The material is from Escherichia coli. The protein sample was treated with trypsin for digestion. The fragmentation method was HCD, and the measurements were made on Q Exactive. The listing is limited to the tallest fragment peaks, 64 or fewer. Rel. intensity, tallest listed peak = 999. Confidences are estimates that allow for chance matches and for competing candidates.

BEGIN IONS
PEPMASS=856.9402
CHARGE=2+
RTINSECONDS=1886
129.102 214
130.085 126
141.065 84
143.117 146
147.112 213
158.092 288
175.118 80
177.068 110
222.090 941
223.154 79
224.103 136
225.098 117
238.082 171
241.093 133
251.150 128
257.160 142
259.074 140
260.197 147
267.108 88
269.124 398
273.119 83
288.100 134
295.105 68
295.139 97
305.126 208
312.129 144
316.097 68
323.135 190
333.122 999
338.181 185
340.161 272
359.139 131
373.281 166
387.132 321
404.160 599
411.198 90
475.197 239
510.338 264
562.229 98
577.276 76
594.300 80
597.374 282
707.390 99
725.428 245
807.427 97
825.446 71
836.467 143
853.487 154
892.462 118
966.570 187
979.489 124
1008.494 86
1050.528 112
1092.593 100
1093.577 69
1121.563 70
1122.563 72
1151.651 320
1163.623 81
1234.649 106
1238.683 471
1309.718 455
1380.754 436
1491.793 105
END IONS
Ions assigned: b2 (333.122); b3 (404.160); y11 (1238.683); y12 (1309.718); y13 (1380.754); b2-CH4SO (269.124); b3-NH3 (387.132); y10 (1151.651); y5 (597.374); b3-CH4SO (340.161); y4 (510.338); y6 (725.428); b4 (475.197); y1-H2O (129.102); y1 (147.112); a2 (305.126); y8 (966.570); int(SHL) (338.181); y3 (373.281); y7 (853.487); y2 (260.197); y7-NH3 (836.467); int(HL) (251.150); y1-NH3 (130.085); int(SH) (225.098); a1 (177.068); y14-NH3 (1491.793); b5 (562.229); b4-CH4SO (411.198); int(SGQ) (273.119); int(HL-CO) (223.154); b2-NH3 (316.097)
Proposed peptides:
1. (cam)-M(ox)QAASGQLQQSHLLK | 0.75
Observed mass: 1711.866 Da